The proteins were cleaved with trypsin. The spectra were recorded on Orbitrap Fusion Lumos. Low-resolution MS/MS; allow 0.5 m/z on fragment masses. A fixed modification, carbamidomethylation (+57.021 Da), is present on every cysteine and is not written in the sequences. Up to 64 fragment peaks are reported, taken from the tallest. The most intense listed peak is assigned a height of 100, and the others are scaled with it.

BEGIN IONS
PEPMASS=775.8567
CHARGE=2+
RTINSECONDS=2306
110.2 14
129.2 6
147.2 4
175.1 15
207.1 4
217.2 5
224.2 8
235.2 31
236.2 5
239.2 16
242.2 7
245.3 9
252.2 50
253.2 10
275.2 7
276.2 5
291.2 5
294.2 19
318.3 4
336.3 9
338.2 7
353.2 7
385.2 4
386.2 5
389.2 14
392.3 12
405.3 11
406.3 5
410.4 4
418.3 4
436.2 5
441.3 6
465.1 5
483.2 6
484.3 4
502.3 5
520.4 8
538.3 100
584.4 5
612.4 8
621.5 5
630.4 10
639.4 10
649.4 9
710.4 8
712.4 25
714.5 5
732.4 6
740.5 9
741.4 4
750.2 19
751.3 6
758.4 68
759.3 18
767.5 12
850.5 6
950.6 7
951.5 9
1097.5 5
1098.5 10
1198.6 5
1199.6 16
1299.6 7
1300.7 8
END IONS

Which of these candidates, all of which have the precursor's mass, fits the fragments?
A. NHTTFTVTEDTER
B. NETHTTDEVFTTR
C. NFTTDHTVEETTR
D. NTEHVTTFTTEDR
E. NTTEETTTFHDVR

Option: A; peptide: NHTTFTVTEDTER.

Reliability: confident, 99%
Fragment annotation: b2 (252.2); b2-NH3 (235.2); y1 (175.1); immonium H (110.2); y3 (405.3); y5 (649.4); b3-NH3 (336.3); y4 (520.4); a2 (224.2); b3 (353.2); y11 (1299.6); y8 (950.6); y6-H2O (732.4); b4-H2O (436.2); b5-NH3 (584.4); y10 (1198.6); y9 (1097.5); y4-H2O (502.3)